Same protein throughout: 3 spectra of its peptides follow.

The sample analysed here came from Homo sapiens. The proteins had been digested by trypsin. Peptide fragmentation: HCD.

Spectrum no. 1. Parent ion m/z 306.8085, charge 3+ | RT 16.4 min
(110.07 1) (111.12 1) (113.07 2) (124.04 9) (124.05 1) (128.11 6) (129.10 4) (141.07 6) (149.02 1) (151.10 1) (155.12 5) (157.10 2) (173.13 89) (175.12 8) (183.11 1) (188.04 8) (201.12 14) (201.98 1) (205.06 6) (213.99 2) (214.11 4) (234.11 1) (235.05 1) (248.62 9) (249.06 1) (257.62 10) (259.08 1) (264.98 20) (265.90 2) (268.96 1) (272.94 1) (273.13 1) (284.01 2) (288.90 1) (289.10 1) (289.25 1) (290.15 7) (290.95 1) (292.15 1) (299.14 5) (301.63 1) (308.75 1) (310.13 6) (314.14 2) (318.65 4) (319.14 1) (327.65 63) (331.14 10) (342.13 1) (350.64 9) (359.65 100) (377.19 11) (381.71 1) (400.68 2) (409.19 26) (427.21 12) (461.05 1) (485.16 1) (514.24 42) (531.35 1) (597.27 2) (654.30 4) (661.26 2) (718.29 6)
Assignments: {"175.12": "y1", "290.15": "y2", "427.21": "y3", "214.11": "y3^2", "514.24": "y4", "257.62": "y4^2", "331.14": "y5^2", "718.29": "y6", "359.65": "y6^2", "409.19": "y7^2", "273.13": "y7^3", "201.12": "b2", "248.62": "y4-18^2", "299.14": "y5-64^2", "654.30": "y6-64", "327.65": "y6-64^2", "350.64": "y6-18^2", "377.19": "y7-64^2", "183.11": "b2-18", "173.13": "a2", "129.10": "internal VG-28", "157.10": "internal VG", "205.06": "internal GM[Oxidation]", "110.07": "immonium H"}
Peptide call: TVGM[Oxidation]SHDR
Confidence: near certain, 99%

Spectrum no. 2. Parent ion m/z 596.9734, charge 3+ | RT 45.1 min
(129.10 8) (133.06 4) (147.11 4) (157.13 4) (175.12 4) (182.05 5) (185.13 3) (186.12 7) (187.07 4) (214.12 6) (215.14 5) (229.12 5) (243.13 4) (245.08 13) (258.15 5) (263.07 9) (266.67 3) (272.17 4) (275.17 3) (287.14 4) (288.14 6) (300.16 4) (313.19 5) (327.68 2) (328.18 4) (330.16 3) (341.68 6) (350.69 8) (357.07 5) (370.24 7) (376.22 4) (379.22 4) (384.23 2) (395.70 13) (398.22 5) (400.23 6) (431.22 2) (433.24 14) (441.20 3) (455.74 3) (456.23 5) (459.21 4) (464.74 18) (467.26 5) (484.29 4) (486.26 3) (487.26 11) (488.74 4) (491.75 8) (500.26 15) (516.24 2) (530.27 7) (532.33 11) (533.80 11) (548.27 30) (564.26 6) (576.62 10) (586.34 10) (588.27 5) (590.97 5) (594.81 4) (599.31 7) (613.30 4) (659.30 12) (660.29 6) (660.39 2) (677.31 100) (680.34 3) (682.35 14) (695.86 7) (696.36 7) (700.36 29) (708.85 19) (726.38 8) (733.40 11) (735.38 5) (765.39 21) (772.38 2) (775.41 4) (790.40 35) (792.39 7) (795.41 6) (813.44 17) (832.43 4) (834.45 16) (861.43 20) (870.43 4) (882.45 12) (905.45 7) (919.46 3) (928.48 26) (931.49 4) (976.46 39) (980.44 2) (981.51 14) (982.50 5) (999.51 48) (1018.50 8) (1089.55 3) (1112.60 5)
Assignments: {"147.11": "y1", "275.17": "y2", "376.22": "y3", "433.24": "y4", "548.27": "y5", "677.31": "y6", "790.40": "y7", "395.70": "y7^2", "861.43": "y8", "431.22": "y8^2", "976.46": "y9", "488.74": "y9^2", "1089.55": "y10", "370.24": "b3", "484.29": "b4", "599.31": "b5", "700.36": "b6", "350.69": "b6^2", "813.44": "b7", "928.48": "b8", "464.74": "b8^2", "999.51": "b9", "500.26": "b9^2", "1112.60": "b10", "129.10": "y1-18", "258.15": "y2-17", "659.30": "y6-18", "660.29": "y6-17", "772.38": "y7-18", "467.26": "b4-17", "682.35": "b6-18", "341.68": "b6-18^2", "398.22": "b7-18^2", "455.74": "b8-18^2", "981.51": "b9-18", "982.50": "b9-17", "491.75": "b9-17^2", "590.97": "p-18^3", "157.13": "internal AI-28", "185.13": "internal AI", "187.07": "internal DA", "215.14": "internal TL", "229.12": "internal LD", "243.13": "internal IE", "245.08": "internal ED", "300.16": "internal LDA"}
Peptide call: KQLNDTLDAIEDGTQK
Confidence: near certain, 99%

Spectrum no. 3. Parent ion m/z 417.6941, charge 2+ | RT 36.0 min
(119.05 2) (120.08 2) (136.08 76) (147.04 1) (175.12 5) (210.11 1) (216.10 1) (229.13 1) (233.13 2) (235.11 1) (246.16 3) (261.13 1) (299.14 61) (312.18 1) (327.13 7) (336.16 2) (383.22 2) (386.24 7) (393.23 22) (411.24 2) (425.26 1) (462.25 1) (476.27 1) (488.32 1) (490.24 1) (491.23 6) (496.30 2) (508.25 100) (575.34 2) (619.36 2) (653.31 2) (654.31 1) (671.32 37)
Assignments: {"175.12": "y1", "246.16": "y2", "393.23": "y3", "508.25": "y4", "671.32": "y5", "336.16": "y5^2", "327.13": "b2", "229.13": "y2-17", "490.24": "y4-18", "491.23": "y4-17", "299.14": "a2", "120.08": "immonium F", "136.08": "immonium Y"}
Peptide call: YYN[Deamidated]FAR
Confidence: near certain, 99%

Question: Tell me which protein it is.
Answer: Transmembrane emp24 domain-containing protein 6 (TMED6, Q8WW62).

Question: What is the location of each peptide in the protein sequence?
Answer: TVGMSHDR (75-82), KQLNDTLDAIEDGTQK (153-168), YYNFAR (179-184).

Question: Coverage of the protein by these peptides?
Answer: 12% coverage, from 30 of 240 residues.